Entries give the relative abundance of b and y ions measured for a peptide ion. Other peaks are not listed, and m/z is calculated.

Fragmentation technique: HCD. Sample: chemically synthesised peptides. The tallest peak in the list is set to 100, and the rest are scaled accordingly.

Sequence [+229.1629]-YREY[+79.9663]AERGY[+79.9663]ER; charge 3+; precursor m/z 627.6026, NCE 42
- 175.119 (100) "y1+";
- 275.171 (26) "b2++";
- 304.162 (9) "y2+";
- 339.692 (19) "b3++";
- 380.661 (24) "y5++";
- 393.234 (18) "b1+";
- 445.182 (4) "y6++";
- 461.207 (11) "b4++";
- 480.700 (7) "y7++";
- 496.726 (5) "b5++";
- 549.335 (9) "b2+";
- 561.247 (12) "b6++";
- 602.215 (10) "y8++";
- 604.213 (64) "y4+";
- 639.297 (6) "b7++";
- 666.737 (4) "y9++";
- 678.377 (5) "b3+";
- 760.314 (5) "y5+";
- 789.323 (4) "b9++";
- 853.844 (6) "b10++"

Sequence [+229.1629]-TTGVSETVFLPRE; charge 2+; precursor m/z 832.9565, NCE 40
- 331.218 (89) "b1+";
- 401.214 (82) "y3+";
- 432.266 (28) "b2+";
- 489.287 (58) "b3+";
- 514.298 (15) "y4+";
- 588.355 (83) "b4+";
- 661.367 (21) "y5+";
- 675.387 (45) "b5+";
- 760.435 (15) "y6+";
- 804.430 (77) "b6+";
- 861.483 (68) "y7+";
- 905.478 (100) "b7+";
- 1004.546 (61) "b8+";
- 1077.557 (18) "y9+";
- 1151.615 (37) "b9+";
- 1233.647 (25) "y11+";
- 1334.695 (27) "y12+"

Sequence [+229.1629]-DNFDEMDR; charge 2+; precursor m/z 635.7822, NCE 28
- 175.119 (92) "y1+";
- 290.146 (4) "y2+";
- 345.197 (25) "b1+";
- 421.186 (25) "y3+";
- 459.240 (9) "b2+";
- 550.229 (92) "y4+";
- 606.308 (10) "b3+";
- 665.256 (4) "y5+";
- 721.335 (100) "b4+";
- 812.324 (5) "y6+";
- 850.378 (38) "b5+";
- 926.367 (22) "y7+";
- 981.419 (13) "b6+";
- 1096.445 (66) "b7+"

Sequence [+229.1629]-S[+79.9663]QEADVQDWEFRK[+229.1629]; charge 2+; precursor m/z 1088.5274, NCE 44
- 376.276 (100) "y1+";
- 397.169 (10) "b1+";
- 532.377 (9) "y2+";
- 679.445 (50) "y3+";
- 808.488 (9) "y4+";
- 994.567 (74) "y5+";
- 1109.594 (9) "y6+";
- 1336.721 (19) "y8+"

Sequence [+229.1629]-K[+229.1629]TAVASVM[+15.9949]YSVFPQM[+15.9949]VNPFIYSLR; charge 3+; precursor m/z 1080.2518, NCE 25
- 175.119 (9) "y1+";
- 288.203 (2) "y2+";
- 375.235 (12) "y3+";
- 380.260 (4) "b3++";
- 429.794 (9) "b4++";
- 465.313 (10) "b5++";
- 508.829 (27) "b6++";
- 538.298 (29) "y4+";
- 558.363 (41) "b7++";
- 587.428 (5) "b1+";
- 631.881 (94) "b8++";
- 651.382 (9) "y5+";
- 688.476 (2) "b2+";
- 692.358 (4) "y11++";
- 713.412 (61) "b9++";
- 740.884 (41) "y12++";
- 756.928 (100) "b10++";
- 759.513 (5) "b3+";
- 798.451 (31) "y6+";
- 806.463 (39) "b11++";
- 814.419 (22) "y13++";
- 858.581 (12) "b4+";
- 879.997 (31) "b12++";
- 895.504 (43) "y7+";
- 929.618 (15) "b5+";
- 992.553 (4) "b14++";
- 1009.547 (31) "y8+";
- 1016.650 (15) "b6+"

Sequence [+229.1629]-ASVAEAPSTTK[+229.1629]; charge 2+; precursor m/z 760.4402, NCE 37
- 301.207 (43) "b1+";
- 376.276 (69) "y1+";
- 388.239 (43) "b2+";
- 477.323 (15) "y2+";
- 487.308 (32) "b3+";
- 517.290 (45) "y8++";
- 558.345 (33) "b4+";
- 578.371 (22) "y3+";
- 687.387 (100) "b5+";
- 758.425 (61) "b6+";
- 762.456 (99) "y5+";
- 833.493 (43) "y6+";
- 962.536 (14) "y7+";
- 1033.573 (33) "y8+"

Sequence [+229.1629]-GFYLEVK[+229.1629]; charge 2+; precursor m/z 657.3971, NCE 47
- 287.192 (100) "b1+";
- 376.276 (54) "y1+";
- 434.260 (93) "b2+";
- 475.344 (26) "y2+";
- 597.323 (62) "b3+";
- 604.387 (11) "y3+";
- 710.407 (24) "b4+";
- 717.471 (6) "y4+";
- 839.450 (20) "b5+";
- 880.534 (2) "y5+";
- 938.518 (2) "b6+"

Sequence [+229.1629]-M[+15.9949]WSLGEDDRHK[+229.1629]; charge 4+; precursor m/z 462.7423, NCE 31
- 257.171 (1) "y2++";
- 335.222 (12) "y3++";
- 362.523 (4) "y7+++";
- 376.276 (8) "y1+";
- 377.206 (14) "b1+";
- 392.735 (21) "y4++";
- 400.217 (1) "y8+++";
- 450.248 (12) "y5++";
- 513.335 (5) "y2+";
- 514.770 (8) "y6++";
- 543.281 (100) "y7++";
- 563.285 (8) "b2+";
- 599.823 (39) "y8++";
- 643.339 (7) "y9++";
- 650.317 (18) "b3+";
- 763.401 (2) "b4+"

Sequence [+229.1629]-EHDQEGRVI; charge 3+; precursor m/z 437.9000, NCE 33
- 132.102 (10) "y1+";
- 231.170 (6) "y2+";
- 248.639 (100) "b2++";
- 306.153 (90) "b3++";
- 359.213 (76) "b1+";
- 370.182 (39) "b4++";
- 387.271 (3) "y3+";
- 434.704 (11) "b5++";
- 444.293 (74) "y4+";
- 477.244 (5) "y8++";
- 496.272 (57) "b2+";
- 541.265 (5) "b7++";
- 573.336 (79) "y5+";
- 590.799 (3) "b8++";
- 611.299 (49) "b3+";
- 701.394 (42) "y6+";
- 739.357 (5) "b4+";
- 816.421 (24) "y7+"

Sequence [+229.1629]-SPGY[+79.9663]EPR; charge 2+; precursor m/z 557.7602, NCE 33
- 175.119 (26) "y1+";
- 272.172 (100) "y2+";
- 317.202 (35) "b1+";
- 714.306 (9) "b4+";
- 798.318 (35) "y6+";
- 843.349 (57) "b5+";
- 940.401 (5) "b6+"

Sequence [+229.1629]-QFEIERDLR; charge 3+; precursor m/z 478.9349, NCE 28
- 175.119 (3) "y1+";
- 280.169 (3) "y4++";
- 288.203 (59) "y2+";
- 401.233 (9) "y6++";
- 505.297 (3) "b2+";
- 574.301 (100) "b7++";
- 634.340 (6) "b3+"